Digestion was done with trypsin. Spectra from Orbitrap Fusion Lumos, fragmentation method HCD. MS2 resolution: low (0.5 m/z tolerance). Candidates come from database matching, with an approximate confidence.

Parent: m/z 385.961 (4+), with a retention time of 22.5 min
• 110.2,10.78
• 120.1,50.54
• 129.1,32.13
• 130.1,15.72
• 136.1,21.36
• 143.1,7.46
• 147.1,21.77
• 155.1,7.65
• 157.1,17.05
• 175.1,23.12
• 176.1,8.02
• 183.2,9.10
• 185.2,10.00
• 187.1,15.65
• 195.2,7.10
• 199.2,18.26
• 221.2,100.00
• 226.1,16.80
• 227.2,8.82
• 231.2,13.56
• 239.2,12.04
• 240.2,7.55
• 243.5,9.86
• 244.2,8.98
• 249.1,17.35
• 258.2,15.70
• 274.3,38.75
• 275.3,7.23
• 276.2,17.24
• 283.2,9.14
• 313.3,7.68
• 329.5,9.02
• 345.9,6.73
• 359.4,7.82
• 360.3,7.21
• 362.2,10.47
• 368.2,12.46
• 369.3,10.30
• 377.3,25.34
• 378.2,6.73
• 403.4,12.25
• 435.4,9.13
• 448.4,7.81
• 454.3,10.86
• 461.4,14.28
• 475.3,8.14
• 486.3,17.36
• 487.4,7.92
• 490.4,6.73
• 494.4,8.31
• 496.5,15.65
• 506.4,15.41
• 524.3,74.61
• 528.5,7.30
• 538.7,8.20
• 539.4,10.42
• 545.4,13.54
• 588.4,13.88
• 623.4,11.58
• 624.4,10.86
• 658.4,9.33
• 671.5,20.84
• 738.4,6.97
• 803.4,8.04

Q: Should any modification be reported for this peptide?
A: No, nothing to report.

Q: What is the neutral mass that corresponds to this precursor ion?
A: In daltons, 1539.815, from (m/z − 1.00728) × 4.

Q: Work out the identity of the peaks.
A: 110.2 = immonium H | 157.1 = y1-H2O | 175.1 = y1 | 195.2 = y3²⁺ | 199.2 = a2 | 274.3 = y2 | 345.9 = b7²⁺ | 486.3 = y4 | 490.4 = y9²⁺ | 528.5 = b10²⁺ | 538.7 = y10²⁺ | 623.4 = y5 | 738.4 = y6 | 803.4 = b8

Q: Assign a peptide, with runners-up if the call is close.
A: ILTHPGAIDHPDVR
Probability: 99%

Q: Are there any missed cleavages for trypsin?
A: No missed cleavages.

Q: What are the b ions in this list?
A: b7, b8 and b10.